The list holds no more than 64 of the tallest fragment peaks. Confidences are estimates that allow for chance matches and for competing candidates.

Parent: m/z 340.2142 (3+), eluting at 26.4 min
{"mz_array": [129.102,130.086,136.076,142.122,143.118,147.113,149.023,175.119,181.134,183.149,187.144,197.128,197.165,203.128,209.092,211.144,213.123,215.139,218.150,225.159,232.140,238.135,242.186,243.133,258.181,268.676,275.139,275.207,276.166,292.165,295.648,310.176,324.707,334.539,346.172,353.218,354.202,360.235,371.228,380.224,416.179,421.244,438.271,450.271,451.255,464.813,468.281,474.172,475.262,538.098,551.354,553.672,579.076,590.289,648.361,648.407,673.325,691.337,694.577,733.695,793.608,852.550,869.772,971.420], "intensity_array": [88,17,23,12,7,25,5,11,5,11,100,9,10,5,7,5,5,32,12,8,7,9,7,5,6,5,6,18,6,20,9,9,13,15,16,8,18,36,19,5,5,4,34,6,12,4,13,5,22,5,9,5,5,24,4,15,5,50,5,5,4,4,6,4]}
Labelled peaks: 147.11 -> y1 +K, 275.21 -> y2 +K, 438.27 -> y3 +Y, 551.35 -> y4 +I, 648.41 -> y5 +P, 324.71 -> y5++, 242.19 -> b2 +KL, 371.23 -> b3 +E, 468.28 -> b4 +P, 129.10 -> y1-H2O, 130.09 -> y1-NH3, 258.18 -> y2-NH3, 421.24 -> y3-NH3, 380.22 -> y6-H2O++, 225.16 -> b2-NH3, 353.22 -> b3-H2O, 354.20 -> b3-NH3, 450.27 -> b4-H2O, 451.26 -> b4-NH3, 334.54 -> parent-NH3+++, 136.08 -> Imm-Y
Rank 1: KLEPIYKK
Posterior probability: 0.99
Molecular formula: C49H83N11O12; Theoretical neutral mass: 1017.6223 Da; Explained intensity: 41%; Bonds covered: 6 of 7; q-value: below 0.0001; From protein: Protein disulfide-isomerase (PDI, O48949); Neutral mass: 1017.621 Da

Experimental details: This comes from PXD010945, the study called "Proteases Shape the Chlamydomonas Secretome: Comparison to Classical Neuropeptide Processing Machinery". The sample comes from Chlamydomonas reinhardtii. Sample conditions: material: soluble secretome of mating gametes; extract: SDS-PAGE gel slice, tryptic digest. Digested with trypsin. MS instrument: Orbitrap Fusion.